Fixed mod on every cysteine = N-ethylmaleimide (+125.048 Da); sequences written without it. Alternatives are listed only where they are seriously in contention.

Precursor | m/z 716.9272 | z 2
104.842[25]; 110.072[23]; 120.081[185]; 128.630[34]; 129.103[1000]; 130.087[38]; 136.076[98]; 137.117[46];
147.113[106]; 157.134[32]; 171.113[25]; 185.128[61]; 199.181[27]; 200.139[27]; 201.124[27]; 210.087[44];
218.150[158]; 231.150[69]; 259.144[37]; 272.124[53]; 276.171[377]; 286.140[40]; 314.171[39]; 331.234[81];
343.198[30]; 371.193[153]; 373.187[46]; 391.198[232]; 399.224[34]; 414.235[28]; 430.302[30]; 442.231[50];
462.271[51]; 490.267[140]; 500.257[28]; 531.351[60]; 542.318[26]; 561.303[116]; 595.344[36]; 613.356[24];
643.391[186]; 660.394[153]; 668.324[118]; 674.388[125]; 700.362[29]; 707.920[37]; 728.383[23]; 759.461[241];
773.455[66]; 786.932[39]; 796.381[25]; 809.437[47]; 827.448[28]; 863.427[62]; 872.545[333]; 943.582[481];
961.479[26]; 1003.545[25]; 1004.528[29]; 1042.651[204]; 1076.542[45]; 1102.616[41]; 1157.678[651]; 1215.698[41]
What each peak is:
147.113 → y1 +K
218.150 → y2 +A
331.234 → y3 +I
430.302 → y4 +V
531.351 → y5 +T
660.394 → y6 +E
759.461 → y7 +V
872.545 → y8 +L
943.582 → y9 +A
1042.651 → y10 +V
1157.678 → y11 +D
643.391 → y12(2+) +K
276.171 → b2 +FK
391.198 → b3 +D
490.267 → b4 +V
561.303 → b5 +A
674.388 → b6 +L
773.455 → b7 +V
1003.545 → b9 +ET
1102.616 → b10 +V
1215.698 → b11 +I
129.103 → y1-H2O
130.087 → y1-NH3
200.139 → y2-H2O
201.124 → y2-NH3
259.144 → b2-NH3
373.187 → b3-H2O
462.271 → a4
707.920 → precursor-H2O(2+)
157.134 → AL-CO internal
171.113 → VA internal
185.128 → AL internal
286.140 → DVA internal
343.198 → KDV internal
399.224 → DVAL internal
414.235 → KDVA internal
120.081 → immonium F
Peptide matches:
- FKDVALVETVIAK | confident, 99%
Modified residues: none; Formula: C67H113N15O19; Calculated mass: 1431.8337 Da; Backbone bonds with an ion: 12 of 12; Observed mass: 1431.840 Da

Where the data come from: organism=Drosophila melanogaster. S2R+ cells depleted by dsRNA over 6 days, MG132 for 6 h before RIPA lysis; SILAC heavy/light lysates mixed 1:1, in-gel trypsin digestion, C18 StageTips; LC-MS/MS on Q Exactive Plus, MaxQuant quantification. Sample details: strain: S2R+; material: cells; silac mix: Hakai knockdown (heavy) vs lacZ control knockdown (light), forward. Enzymatic digestion was performed using trypsin. The mass spectrometer used was Q Exactive Plus, with HCD as the fragmentation method.